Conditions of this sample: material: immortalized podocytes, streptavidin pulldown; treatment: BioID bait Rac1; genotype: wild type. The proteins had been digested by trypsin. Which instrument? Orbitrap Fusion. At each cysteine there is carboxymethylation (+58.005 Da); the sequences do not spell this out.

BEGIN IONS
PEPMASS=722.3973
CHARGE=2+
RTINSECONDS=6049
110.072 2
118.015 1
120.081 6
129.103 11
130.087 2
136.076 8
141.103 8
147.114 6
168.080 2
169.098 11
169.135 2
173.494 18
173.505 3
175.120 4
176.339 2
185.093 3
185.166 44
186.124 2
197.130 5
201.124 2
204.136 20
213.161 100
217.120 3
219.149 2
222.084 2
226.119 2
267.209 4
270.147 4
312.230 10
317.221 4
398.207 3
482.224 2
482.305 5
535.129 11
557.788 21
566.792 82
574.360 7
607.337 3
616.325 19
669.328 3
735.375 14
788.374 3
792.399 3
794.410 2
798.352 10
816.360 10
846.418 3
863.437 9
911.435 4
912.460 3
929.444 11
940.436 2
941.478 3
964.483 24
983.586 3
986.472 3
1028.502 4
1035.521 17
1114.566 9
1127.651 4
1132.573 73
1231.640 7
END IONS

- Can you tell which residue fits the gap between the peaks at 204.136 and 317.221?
  With a residue mass of 113.084, leucine or isoleucine (L/I) matches the gap of 113.085.

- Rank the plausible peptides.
  LVVPATQCGSLIGK, firm

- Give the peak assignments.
  147.11 = y1, 204.14 = y2, 317.22 = y3, 574.36 = y6, 735.38 = y7, 863.44 = y8, 964.48 = y9, 1035.52 = y10, 1132.57 = y11, 566.79 = y11++, 1231.64 = y12, 616.33 = y12++, 213.16 = b2, 312.23 = b3, 129.10 = y1-H2O, 130.09 = y1-NH3, 186.12 = y2-H2O, 1114.57 = y11-H2O, 557.79 = y11-H2O++, 185.17 = a2, 141.10 = int PA-CO, 169.10 = int PA, 169.14 = int VP-CO, 197.13 = int VP, 201.12 = int SL, 270.15 = int PAT, 398.21 = int PATQ

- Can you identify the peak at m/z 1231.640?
  The ion y12 gives the peak at m/z 1231.640; it corresponds to the last 12 residues (VPATQCGSLIGK), charge 1+.

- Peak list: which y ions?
  y1, y2, y3, y6, y7, y8, y9, y10, y11 and y12.